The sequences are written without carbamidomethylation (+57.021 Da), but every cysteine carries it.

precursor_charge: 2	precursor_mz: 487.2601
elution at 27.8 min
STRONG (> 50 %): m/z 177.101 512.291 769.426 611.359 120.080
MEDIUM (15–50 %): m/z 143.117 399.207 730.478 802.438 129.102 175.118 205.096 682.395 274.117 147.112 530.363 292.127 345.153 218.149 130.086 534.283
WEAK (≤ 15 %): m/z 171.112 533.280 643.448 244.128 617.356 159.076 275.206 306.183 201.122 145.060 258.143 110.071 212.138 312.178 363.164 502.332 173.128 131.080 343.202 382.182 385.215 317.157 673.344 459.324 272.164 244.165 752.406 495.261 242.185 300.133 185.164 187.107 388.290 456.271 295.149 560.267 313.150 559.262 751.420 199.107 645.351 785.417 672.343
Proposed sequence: GFSAVISHR
ID confidence: 0.99
Modifications: none
Precursor mass error: -8.7 ppm
Matched intensity: 67%
Bonds covered: 7 of 8
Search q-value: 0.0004
Measured neutral mass: 972.506 Da
Peptide ends: one end was not made by the enzyme
Explained peaks: 110.071 = immonium H | 120.080 = immonium F | 131.080 = SA-CO internal | 143.117 = AV-CO internal | 159.076 = SA internal | 171.112 = AV internal | 173.128 = IS-CO internal | 175.118 = y1 | 177.101 = a2 | 201.122 = IS internal | 205.096 = b2 | 258.143 = SAV internal | 274.117 = b3-H2O | 292.127 = b3 | 295.149 = y2-NH3 | 306.183 = y5++ | 312.178 = y2 | 345.153 = b4-H2O | 363.164 = b4 | 382.182 = y3-NH3 | 385.215 = y7++ | 399.207 = y3 | 495.261 = y4-NH3 | 512.291 = y4 | 611.359 = y5 | 682.395 = y6 | 751.420 = y7-H2O | 752.406 = y7-NH3 | 769.426 = y7

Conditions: The sample was digested using trypsin. Fragmentation was carried out by HCD, with Orbitrap Exploris 480 as the instrument.